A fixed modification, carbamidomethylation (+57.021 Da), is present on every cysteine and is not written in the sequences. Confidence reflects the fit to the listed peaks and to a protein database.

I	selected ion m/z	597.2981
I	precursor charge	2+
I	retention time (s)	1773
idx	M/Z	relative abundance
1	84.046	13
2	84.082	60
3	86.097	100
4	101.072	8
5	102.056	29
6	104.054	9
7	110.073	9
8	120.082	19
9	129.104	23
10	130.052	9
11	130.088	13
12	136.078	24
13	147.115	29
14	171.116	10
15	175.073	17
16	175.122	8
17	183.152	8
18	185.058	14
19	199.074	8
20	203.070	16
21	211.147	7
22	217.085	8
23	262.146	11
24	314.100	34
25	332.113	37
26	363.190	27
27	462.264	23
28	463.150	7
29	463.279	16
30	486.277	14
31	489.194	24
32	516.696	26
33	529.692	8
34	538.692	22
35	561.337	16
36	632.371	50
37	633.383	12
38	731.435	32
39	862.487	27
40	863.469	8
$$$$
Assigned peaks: 84.046 [E-H2O immonium] | 84.082 [K-NH3 immonium] | 102.056 [E immonium] | 104.054 [M immonium] | 129.104 [y1-H2O] | 130.088 [y1-NH3] | 147.115 [y1] | 171.116 [internal VA] | 175.073 [a2] | 185.058 [b2-H2O] | 199.074 [internal SE-H2O] | 203.070 [b2] | 217.085 [internal SE] | 262.146 [y2] | 314.100 [b3-H2O] | 332.113 [b3] | 363.190 [y3] | 462.264 [y4] | 463.150 [b4] | 561.337 [y5] | 632.371 [y6] | 731.435 [y7] | 862.487 [y8]
First choice: DSEMVAVVTDK, probability 99%
Share of listed intensity explained: 61% | Bonds covered: 9 of 10 | Protein's organism: Homo sapiens | Measured neutral mass: 1192.582 Da

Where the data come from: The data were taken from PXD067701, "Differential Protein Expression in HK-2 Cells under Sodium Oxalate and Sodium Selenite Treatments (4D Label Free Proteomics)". Species sampled: Homo sapiens. Sample details: strain: HK-2; material: cells; treatment: sodium oxalate. Protein cleavage by trypsin. Fragmentation: HCD; instrument: Q Exactive.